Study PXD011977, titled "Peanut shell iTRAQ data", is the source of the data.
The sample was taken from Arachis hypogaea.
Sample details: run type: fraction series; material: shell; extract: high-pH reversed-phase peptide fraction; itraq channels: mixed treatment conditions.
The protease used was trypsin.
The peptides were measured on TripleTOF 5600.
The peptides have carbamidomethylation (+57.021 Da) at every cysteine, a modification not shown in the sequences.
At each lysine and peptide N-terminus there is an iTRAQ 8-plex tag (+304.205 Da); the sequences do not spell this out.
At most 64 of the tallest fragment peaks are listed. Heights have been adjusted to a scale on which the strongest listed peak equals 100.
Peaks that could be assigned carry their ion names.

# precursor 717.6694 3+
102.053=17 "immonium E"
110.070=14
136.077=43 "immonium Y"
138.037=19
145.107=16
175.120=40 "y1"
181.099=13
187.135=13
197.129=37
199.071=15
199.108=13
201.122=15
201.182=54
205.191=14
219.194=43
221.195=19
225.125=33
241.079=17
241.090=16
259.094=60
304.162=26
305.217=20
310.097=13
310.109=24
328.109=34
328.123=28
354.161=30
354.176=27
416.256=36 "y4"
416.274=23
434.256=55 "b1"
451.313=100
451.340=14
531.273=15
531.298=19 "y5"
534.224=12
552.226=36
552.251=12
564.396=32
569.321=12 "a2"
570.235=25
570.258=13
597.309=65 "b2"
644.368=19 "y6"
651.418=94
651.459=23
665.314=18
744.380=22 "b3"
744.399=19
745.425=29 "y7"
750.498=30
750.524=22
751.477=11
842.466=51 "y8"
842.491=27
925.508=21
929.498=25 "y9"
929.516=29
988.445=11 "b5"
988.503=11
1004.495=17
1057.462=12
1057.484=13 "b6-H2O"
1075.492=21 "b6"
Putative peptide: EYFEDSFSPTIDAAVR - secure
Mods: only the fixed ones; Formula: C90[13C]7H143N22[15N]O32; Calculated mass: 2150.0475 Da; Backbone bonds with an ion: 12 of 15; Precursor neutral mass: 2149.986 Da